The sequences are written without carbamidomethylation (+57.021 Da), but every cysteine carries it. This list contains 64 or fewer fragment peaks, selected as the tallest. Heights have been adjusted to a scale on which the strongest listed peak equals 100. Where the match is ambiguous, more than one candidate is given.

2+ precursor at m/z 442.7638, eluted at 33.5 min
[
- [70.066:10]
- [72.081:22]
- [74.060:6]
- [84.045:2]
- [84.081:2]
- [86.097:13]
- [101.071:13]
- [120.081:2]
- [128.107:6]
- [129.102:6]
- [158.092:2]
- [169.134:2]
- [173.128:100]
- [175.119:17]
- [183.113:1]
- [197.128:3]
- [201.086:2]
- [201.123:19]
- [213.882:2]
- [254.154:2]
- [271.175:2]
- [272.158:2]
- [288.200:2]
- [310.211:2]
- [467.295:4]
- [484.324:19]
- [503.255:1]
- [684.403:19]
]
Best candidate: TVAEPVIR
Confidence: 0.99
Modified residues: none
Formula: C39H69N11O12
Cleavages seen: 5 of 7
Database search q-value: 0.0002
Precursor neutral mass: 883.513 Da
Order taken from the database: T1-V2, P5-V6
Interpreted peaks:
  70.066 immonium P
  72.081 immonium V
  74.060 a(1)
  84.045 immonium E-18
  86.097 immonium L/I
  158.092 y(1)-17
  169.134 int PV-28
  173.128 a(2)
  175.119 y(1)
  183.113 b(2)-18
  197.128 int PV
  201.086 int AE
  201.123 b(2)
  271.175 y(2)-17
  272.158 b(3)
  288.200 y(2)
  310.211 int PVI
  467.295 y(4)-17
  484.324 y(4)
  684.403 y(6)

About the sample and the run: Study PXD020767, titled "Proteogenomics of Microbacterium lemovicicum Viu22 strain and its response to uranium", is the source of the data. The sample is from Microbacterium sp. LEw-1055. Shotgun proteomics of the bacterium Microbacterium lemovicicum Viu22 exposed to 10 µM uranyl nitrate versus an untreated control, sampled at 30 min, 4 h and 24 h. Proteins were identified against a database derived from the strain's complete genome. Sample conditions: strain: Viu22. The protein sample was treated with trypsin for digestion. Data were collected on Q Exactive HF.